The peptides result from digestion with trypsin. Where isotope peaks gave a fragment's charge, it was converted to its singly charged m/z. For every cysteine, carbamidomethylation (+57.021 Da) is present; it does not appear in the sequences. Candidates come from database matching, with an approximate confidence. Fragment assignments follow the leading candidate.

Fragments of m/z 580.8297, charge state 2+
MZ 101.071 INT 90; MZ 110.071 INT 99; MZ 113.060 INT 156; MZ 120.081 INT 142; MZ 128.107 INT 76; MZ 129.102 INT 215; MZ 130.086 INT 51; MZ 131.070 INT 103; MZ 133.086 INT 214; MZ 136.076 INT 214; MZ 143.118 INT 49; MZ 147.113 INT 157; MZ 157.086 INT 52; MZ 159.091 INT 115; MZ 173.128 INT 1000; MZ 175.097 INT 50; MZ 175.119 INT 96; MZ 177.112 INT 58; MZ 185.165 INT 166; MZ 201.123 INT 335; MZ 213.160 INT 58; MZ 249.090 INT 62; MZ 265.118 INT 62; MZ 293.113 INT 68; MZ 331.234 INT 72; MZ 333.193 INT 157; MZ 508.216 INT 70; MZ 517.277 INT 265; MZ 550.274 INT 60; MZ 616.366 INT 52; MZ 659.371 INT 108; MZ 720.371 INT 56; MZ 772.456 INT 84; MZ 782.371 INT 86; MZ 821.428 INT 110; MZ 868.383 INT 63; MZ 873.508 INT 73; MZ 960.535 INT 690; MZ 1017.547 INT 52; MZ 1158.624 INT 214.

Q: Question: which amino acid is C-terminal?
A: K, that is, lysine.

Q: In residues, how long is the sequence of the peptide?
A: 11 residues in total.

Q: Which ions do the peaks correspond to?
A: 173.128 = a2+; 960.535 = y9+; 201.123 = b2+; 129.102 = y1-H2O+; 185.165 = int VL-CO; 147.113 = y1+; 659.371 = y6+; 772.456 = y7+; 873.508 = y8+; 331.234 = y3+; 213.160 = int VL; 130.086 = y1-NH3+

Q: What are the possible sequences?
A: {"TVSTLNDVLAK": "firm, 99%"}

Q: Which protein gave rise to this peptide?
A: 16 kDa subunit of oxygen evolving system of photosystem II (LOC104238927, A0A1U7XQ53, Nicotiana sylvestris), residues 216 to 226 (other genes whose proteins hold it: 4).

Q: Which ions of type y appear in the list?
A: y1, y3, y6, y7, y8 and y9.

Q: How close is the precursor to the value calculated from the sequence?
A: Calculated m/z: 580.8297; error: 0.0 ppm.